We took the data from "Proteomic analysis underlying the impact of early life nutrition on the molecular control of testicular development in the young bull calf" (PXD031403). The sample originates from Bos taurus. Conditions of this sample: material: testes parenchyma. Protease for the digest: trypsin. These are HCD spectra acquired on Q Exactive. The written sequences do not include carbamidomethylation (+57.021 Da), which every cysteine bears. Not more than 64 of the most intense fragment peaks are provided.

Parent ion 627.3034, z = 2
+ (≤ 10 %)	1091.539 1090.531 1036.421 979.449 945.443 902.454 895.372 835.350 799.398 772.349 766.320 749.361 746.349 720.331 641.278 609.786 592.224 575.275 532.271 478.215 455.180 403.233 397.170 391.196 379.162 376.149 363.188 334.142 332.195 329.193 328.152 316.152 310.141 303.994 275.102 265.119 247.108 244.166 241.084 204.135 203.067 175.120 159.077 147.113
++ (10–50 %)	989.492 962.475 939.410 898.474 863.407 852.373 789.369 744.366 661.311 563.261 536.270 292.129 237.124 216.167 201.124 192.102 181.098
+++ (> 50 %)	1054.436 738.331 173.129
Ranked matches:
- YTSLQEEAQGK (secure)
Mods: none; Molecular formula: C53H84N14O21; Monoisotopic mass: 1252.5935 Da; Matched intensity: 19%; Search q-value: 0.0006; Species: Bos taurus; Neutral mass: 1252.592 Da; Order not fixed by the main ion series: none
Fragment matches:
147.113	y1 +K
204.135	y2 +G
332.195	y3 +Q
403.233	y4 +A
532.271	y5 +E
661.311	y6 +E
789.369	y7 +Q
902.454	y8 +L
989.492	y9 +S
1090.531	y10 +T
265.119	b2 +YT
772.349	y7-NH3
247.108	b2-H2O
334.142	b3-H2O
575.275	b5-H2O
237.124	a2
1091.539	y10 iso1
Probable second peptide in the scan: SIDSNPYDTDK, charge 2, m/z 627.78; its peaks: b2 201.124, b3 316.152, y3 363.188, y4 478.215, y5 641.278, y6 738.331, y7 852.373, y8 939.410, y9 1054.436